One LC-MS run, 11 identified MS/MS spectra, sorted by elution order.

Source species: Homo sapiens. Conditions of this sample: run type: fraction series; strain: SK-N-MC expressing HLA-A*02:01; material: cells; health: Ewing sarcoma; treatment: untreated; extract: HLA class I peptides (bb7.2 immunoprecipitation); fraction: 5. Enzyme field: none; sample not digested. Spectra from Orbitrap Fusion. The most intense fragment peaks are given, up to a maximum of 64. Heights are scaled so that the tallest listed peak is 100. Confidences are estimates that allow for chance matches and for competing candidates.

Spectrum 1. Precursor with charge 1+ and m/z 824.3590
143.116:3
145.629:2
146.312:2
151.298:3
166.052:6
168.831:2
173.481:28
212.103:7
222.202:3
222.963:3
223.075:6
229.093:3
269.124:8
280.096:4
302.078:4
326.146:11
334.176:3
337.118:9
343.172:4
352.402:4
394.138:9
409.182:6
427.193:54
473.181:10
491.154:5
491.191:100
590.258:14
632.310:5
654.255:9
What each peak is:
| m/z | ion |
|---|---|
| 166.05 | y1 |
| 223.08 | y2 |
| 280.10 | y3 |
| 337.12 | y4 |
| 394.14 | y5 |
| 491.19 | y6 |
| 654.26 | y7 |
| 334.18 | b3 |
| 427.19 | y6-CH4SO |
| 590.26 | y7-CH4SO |
| 143.12 | a2 |
| 212.10 | int. PGG |
| 229.09 | int. GGGG |
| 269.12 | int. PGGG |
| 326.15 | int. PGGGG |
Suggested sequence: GLYPGGGGM[Oxidation]
Certainty: firm, 99%

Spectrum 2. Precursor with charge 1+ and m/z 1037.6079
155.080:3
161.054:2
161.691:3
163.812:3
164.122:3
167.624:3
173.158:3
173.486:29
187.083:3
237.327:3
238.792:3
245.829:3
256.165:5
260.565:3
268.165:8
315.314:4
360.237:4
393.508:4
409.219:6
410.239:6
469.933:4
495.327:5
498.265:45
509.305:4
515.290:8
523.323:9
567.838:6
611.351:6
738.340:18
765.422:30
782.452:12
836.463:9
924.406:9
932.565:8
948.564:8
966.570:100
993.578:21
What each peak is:
| m/z | ion |
|---|---|
| 515.29 | y5 |
| 782.45 | y8 |
| 966.57 | y10 |
| 256.17 | b3 |
| 410.24 | b5 |
| 523.32 | b6 |
| 948.56 | b10 |
| 498.27 | y5-NH3 |
| 611.35 | y6-NH3 |
| 765.42 | y8-NH3 |
| 836.46 | y9-NH3 |
| 495.33 | a6 |
| 155.08 | int. PG |
| 268.17 | int. PGL |
Suggested sequence: ALAPGLPTARA
Certainty: firm, 99%

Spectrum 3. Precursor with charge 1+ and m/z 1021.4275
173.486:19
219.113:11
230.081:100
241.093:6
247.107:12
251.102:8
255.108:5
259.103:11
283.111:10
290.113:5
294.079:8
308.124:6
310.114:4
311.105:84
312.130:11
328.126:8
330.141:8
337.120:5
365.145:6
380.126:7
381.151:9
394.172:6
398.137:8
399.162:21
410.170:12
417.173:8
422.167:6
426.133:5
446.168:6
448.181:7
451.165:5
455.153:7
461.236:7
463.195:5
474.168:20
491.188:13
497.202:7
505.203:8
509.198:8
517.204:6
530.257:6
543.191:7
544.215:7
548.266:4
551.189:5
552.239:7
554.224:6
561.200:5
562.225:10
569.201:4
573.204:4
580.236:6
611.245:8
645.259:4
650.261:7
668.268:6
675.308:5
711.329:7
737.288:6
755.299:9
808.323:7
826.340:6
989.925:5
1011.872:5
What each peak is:
| m/z | ion |
|---|---|
| 461.24 | y6 |
| 548.27 | y7 |
| 711.33 | y8 |
| 311.11 | b2 |
| 474.17 | b3 |
| 561.20 | b4 |
| 530.26 | y7-H2O |
| 247.11 | b2-CH4SO |
| 410.17 | b3-CH4SO |
| 497.20 | b4-CH4SO |
| 554.22 | b5-CH4SO |
| 611.25 | b6-CH4SO |
| 668.27 | b7-CH4SO |
| 755.30 | b8-CH4SO |
| 826.34 | b9-CH4SO |
| 283.11 | a2 |
| 446.17 | a3 |
| 259.10 | int. SGGG |
| 290.11 | int. YSG-H2O |
| 308.12 | int. YSG |
| 365.15 | int. YSGG |
| 380.13 | int. M[Oxidation]YS-H2O |
| 398.14 | int. M[Oxidation]YS |
| 455.15 | int. M[Oxidation]YSG |
Suggested sequence: YM[Oxidation]YSGGGSAL
Certainty: good, 90%

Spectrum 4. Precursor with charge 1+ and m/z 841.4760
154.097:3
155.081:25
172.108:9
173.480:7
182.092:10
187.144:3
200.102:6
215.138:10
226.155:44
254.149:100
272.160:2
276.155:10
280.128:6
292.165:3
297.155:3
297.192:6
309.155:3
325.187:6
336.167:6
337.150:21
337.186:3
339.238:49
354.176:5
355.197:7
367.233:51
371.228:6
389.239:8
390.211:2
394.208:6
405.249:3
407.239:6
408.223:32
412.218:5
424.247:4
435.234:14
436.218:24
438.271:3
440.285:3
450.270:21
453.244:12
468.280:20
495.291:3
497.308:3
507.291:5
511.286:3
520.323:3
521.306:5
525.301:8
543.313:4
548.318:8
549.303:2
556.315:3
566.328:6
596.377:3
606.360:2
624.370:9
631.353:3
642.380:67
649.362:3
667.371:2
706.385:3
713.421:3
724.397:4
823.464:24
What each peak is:
| m/z | ion |
|---|---|
| 276.16 | y3 |
| 389.24 | y4 |
| 642.38 | y7 |
| 713.42 | y8 |
| 200.10 | b2 |
| 297.16 | b3 |
| 354.18 | b4 |
| 453.24 | b5 |
| 566.33 | b6 |
| 667.37 | b7 |
| 724.40 | b8 |
| 371.23 | y4-H2O |
| 624.37 | y7-H2O |
| 336.17 | b4-H2O |
| 337.15 | b4-NH3 |
| 435.23 | b5-H2O |
| 436.22 | b5-NH3 |
| 548.32 | b6-H2O |
| 549.30 | b6-NH3 |
| 649.36 | b7-H2O |
| 706.39 | b8-H2O |
| 172.11 | a2 |
| 823.46 | precursor-H2O |
| 254.15 | int. PGV |
| 272.16 | int. ITG |
| 325.19 | int. APGV |
| 367.23 | int. PGVI |
| 468.28 | int. PGVIT |
| 525.30 | int. PGVITG |
Suggested sequence: QAPGVITGV
Certainty: firm, 99%

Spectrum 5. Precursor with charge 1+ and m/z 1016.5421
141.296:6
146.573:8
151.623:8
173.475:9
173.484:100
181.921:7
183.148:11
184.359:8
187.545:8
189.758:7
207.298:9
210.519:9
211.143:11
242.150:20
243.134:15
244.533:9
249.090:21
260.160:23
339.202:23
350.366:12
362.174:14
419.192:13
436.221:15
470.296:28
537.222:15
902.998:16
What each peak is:
| m/z | ion |
|---|---|
| 260.16 | y2 |
| 470.30 | y4 |
| 249.09 | b2 |
| 362.17 | b3 |
| 419.19 | b4 |
| 242.15 | y2-H2O |
| 339.20 | int. QPL |
Suggested sequence: TM[Oxidation]LGQPLQL
Certainty: firm, 99%

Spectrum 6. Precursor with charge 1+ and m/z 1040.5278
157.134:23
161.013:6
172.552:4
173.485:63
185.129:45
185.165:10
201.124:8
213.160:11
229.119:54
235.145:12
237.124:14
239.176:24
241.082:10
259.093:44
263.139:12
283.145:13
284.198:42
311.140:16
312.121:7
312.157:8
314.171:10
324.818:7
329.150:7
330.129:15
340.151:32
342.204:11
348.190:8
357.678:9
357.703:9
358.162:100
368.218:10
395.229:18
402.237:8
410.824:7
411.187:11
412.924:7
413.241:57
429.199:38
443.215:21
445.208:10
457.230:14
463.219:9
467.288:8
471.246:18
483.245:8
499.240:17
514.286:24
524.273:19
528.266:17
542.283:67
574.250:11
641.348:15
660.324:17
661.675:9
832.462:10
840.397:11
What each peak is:
| m/z | ion |
|---|---|
| 237.12 | y2 |
| 185.13 | b2 |
| 284.20 | b3 |
| 413.24 | b4 |
| 542.28 | b5 |
| 641.35 | b6 |
| 395.23 | b4-H2O |
| 524.27 | b5-H2O |
| 157.13 | a2 |
| 514.29 | a5 |
| 340.15 | int. VEE-H2O |
| 342.20 | int. LVE |
| 358.16 | int. VEE |
| 457.23 | int. VEEV |
| 471.25 | int. LVEE |
Suggested sequence: ALVEEVYFA
Certainty: firm, 99%

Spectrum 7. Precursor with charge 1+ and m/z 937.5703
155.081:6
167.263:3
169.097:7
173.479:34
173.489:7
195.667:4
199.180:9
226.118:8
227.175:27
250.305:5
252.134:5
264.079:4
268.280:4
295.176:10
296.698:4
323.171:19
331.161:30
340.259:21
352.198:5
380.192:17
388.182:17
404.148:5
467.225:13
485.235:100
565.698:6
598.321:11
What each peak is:
| m/z | ion |
|---|---|
| 331.16 | y4 |
| 388.18 | y5 |
| 485.24 | y6 |
| 598.32 | y7 |
| 227.18 | b2 |
| 340.26 | b3 |
| 467.23 | y6-H2O |
| 199.18 | a2 |
| 155.08 | int. PG |
| 169.10 | int. PA |
| 226.12 | int. GPA |
| 252.13 | int. PGP |
| 323.17 | int. PGPA |
| 380.19 | int. PGPAG |
Suggested sequence: LLLLPGPAGS
Certainty: good, 95%

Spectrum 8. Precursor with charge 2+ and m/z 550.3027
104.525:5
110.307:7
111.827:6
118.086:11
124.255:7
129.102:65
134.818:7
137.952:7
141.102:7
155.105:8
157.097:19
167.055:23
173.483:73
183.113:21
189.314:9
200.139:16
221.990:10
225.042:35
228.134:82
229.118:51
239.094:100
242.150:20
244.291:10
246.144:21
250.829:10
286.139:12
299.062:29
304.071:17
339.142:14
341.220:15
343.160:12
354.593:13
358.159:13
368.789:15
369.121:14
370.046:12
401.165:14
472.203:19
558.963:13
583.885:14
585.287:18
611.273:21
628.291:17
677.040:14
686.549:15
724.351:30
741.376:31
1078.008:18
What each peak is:
| m/z | ion |
|---|---|
| 118.09 | y1 |
| 246.14 | y2 |
| 157.10 | b2 |
| 286.14 | b3 |
| 401.17 | b4 |
| 628.29 | b6 |
| 741.38 | b7 |
| 228.13 | y2-H2O |
| 229.12 | y2-NH3 |
| 341.22 | y3-H2O |
| 724.35 | b7-NH3 |
| 129.10 | a2 |
| 343.16 | int. DLN |
| 358.16 | int. EDL |
| 472.20 | int. EDLN |
Suggested sequence: GVEDLNIIQV
Certainty: firm, 99%

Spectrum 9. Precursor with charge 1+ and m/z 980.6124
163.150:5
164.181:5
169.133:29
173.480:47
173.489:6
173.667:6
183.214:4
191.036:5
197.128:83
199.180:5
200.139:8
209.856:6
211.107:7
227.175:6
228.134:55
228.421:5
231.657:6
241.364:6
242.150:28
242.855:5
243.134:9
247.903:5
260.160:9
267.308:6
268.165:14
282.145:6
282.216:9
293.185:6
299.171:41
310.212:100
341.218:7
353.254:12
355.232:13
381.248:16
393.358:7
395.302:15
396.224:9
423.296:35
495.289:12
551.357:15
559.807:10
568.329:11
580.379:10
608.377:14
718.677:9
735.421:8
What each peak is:
| m/z | ion |
|---|---|
| 260.16 | y2 |
| 228.13 | b2 |
| 299.17 | b3 |
| 396.22 | b4 |
| 495.29 | b5 |
| 608.38 | b6 |
| 242.15 | y2-H2O |
| 355.23 | y3-H2O |
| 200.14 | a2 |
| 580.38 | a6 |
| 268.17 | int. APV |
| 310.21 | int. PVI |
| 381.25 | int. LAPV |
| 423.30 | int. PVIL |
| 551.36 | int. PVILQ |
Suggested sequence: NLAPVILQL
Certainty: firm, 99%

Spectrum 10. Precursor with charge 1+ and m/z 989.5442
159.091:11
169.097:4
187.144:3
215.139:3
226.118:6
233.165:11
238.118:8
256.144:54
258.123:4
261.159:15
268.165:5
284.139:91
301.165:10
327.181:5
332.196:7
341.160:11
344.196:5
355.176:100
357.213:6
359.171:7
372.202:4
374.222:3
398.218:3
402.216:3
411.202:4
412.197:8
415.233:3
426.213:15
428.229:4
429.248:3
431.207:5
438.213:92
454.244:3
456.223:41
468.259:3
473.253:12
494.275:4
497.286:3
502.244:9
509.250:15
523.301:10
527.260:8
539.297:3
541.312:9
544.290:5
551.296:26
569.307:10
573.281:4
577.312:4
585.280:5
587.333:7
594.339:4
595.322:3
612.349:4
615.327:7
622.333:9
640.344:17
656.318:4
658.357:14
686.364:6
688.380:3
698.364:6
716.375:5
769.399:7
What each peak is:
| m/z | ion |
|---|---|
| 658.36 | y6 |
| 261.16 | b2 |
| 332.20 | b3 |
| 429.25 | b4 |
| 615.33 | b5 |
| 686.36 | b6 |
| 357.21 | y4-H2O |
| 640.34 | y6-H2O |
| 769.40 | b7-H2O |
| 233.17 | a2 |
| 587.33 | a5 |
| 159.09 | Imm-W |
Suggested sequence: FLAPWATIA
Certainty: good, 90%

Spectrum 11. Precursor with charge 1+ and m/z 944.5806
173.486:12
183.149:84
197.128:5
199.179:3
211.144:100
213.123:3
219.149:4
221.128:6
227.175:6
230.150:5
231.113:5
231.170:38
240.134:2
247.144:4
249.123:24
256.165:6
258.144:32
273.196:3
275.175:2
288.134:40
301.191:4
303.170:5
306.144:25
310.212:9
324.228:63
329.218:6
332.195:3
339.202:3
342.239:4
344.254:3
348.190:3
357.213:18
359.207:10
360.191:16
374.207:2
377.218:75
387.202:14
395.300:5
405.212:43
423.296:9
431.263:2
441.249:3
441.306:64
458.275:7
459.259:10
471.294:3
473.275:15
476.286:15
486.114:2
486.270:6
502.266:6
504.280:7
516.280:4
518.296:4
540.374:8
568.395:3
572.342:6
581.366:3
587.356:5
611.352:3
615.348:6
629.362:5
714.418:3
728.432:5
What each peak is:
| m/z | ion |
|---|---|
| 231.17 | y2 |
| 344.25 | y3 |
| 441.31 | y4 |
| 540.37 | y5 |
| 249.12 | b2 |
| 306.14 | b3 |
| 405.21 | b4 |
| 504.28 | b5 |
| 714.42 | b7 |
| 423.30 | y4-H2O |
| 387.20 | b4-H2O |
| 486.27 | b5-H2O |
| 221.13 | a2 |
| 377.22 | a4 |
| 476.29 | a5 |
| 240.13 | int. TGV-H2O |
| 256.17 | int. GVV |
| 258.14 | int. TGV |
| 310.21 | int. VPI |
| 324.23 | int. PIL |
| 357.21 | int. TGVV |
Suggested sequence: FTGVVPILV
Certainty: firm, 99%